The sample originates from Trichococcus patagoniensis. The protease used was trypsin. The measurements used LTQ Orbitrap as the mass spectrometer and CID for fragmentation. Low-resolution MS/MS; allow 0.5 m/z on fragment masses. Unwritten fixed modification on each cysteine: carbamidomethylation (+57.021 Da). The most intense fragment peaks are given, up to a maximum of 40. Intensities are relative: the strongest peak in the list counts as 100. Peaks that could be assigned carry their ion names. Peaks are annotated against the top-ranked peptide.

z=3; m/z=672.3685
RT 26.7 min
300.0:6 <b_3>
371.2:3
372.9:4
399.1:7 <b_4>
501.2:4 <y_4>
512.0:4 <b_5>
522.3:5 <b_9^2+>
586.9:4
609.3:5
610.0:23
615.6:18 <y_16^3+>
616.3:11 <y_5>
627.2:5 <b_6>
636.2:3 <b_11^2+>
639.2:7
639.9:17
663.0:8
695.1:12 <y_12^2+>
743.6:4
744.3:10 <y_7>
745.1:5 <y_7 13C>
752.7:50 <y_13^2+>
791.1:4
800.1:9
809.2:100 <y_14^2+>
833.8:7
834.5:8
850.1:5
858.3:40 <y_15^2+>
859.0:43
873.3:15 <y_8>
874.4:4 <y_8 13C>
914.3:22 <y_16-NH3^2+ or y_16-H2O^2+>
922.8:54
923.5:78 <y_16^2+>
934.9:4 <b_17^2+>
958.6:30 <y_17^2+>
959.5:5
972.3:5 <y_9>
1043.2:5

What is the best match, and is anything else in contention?
VAEVIDCQKVEGADKLLK - confident

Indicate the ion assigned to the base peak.
The signal at m/z 809.2 is annotated y_14^2+: the last 14 residues (IDCQKVEGADKLLK), charge 2+.